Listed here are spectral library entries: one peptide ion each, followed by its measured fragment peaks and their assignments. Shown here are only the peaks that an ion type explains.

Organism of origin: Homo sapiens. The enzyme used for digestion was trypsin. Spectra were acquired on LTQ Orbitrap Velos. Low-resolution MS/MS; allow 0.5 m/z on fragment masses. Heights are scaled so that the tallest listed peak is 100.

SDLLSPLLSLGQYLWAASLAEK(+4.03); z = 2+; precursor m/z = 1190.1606
693.32 (rel. int. 18) "y7" | 821.48 (rel. int. 17) "b8-H2O" | 839.37 (rel. int. 19) "b8" | 879.39 (rel. int. 31) "y8" | 908.39 (rel. int. 14) "b9-H2O" | 926.37 (rel. int. 14) "b9" | 932.40 (rel. int. 50) "y17^2" | 975.78 (rel. int. 38) "y18^2"
992.43 (rel. int. 22) "y9" | 1021.47 (rel. int. 21) "b10-H2O" | 1039.46 (rel. int. 21) "b10" | 1089.14 (rel. int. 14) "y20^2" | 1155.53 (rel. int. 36) "y10" | 1283.48 (rel. int. 21) "y11" | 1340.54 (rel. int. 100) "y12" | 1453.59 (rel. int. 32) "y13"
1500.58 (rel. int. 17) "b14" | 1540.60 (rel. int. 90) "y14" | 1653.62 (rel. int. 19) "y15" | 1686.69 (rel. int. 13) "b15" | 1863.75 (rel. int. 49) "y17" | 1950.87 (rel. int. 13) "y18"
Conf.: 99%

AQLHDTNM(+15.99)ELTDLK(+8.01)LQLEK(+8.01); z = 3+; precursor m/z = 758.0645
444.32 (rel. int. 24) "y7^2" | 552.44 (rel. int. 14) "y9^2" | 638.39 (rel. int. 35) "y5" | 654.10 (rel. int. 42) "y16^3" | 691.94 (rel. int. 100) "y17^3" | 854.63 (rel. int. 28) "y14^2" | 887.49 (rel. int. 24) "y7" | 911.84 (rel. int. 50) "y15^2"
980.68 (rel. int. 99) "y16^2" | 1002.60 (rel. int. 22) "y8" | 1036.88 (rel. int. 37) "y17^2" | 1056.42 (rel. int. 20) "b9" | 1059.69 (rel. int. 23) "b18^2" | 1103.64 (rel. int. 39) "y9" | 1104.67 (rel. int. 19) "y9 M+1"
Conf.: 99%